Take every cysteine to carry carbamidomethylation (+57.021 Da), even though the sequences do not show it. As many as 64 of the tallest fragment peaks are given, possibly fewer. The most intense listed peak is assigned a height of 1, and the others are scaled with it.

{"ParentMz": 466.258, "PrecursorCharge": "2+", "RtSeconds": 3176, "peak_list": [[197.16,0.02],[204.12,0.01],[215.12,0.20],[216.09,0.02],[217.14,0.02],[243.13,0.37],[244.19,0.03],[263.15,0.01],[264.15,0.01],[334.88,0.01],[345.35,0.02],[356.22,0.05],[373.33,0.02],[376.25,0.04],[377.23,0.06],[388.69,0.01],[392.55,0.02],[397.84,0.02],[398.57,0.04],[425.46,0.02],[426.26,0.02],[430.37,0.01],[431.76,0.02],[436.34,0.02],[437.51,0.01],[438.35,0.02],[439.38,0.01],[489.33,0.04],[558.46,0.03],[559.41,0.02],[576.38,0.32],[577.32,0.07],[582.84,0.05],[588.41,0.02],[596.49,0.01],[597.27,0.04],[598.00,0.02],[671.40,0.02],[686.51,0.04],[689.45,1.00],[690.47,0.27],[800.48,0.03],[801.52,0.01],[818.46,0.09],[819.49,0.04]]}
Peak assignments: 376.25 y3, 489.33 y4, 576.38 y5, 689.45 y6, 818.46 y7, 243.13 b2, 356.22 b3, 558.46 y5-H2O, 800.48 y7-H2O, 215.12 a2, 577.32 y5 isotope, 690.47 y6 isotope, 819.49 y7 isotope
Assignment: IEISLNDK
P(correct): 0.99
Formula: C40H70N10O15
Intensity explained: 79%
Bonds covered: 5 of 7
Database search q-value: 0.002
Protein's organism: Mesomycoplasma hyopneumoniae
Measured neutral mass: 930.501 Da
Specificity: one end was not made by the enzyme
Stretches of unproven order: N6-K8

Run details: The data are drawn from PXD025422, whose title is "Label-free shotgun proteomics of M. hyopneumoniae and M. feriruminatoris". The study covers Mesomycoplasma hyopneumoniae 232 and Mycoplasma feriruminatoris. The sample: strain: 232; material: cells; medium: Hayflick medium without glucose with 0.5% sodium pyruvate; time: 48 h growth. Protease: trypsin. Mass spectrometer: LTQ Orbitrap Velos. Fragmentation method: CID. MS2 resolution: low (0.5 m/z tolerance).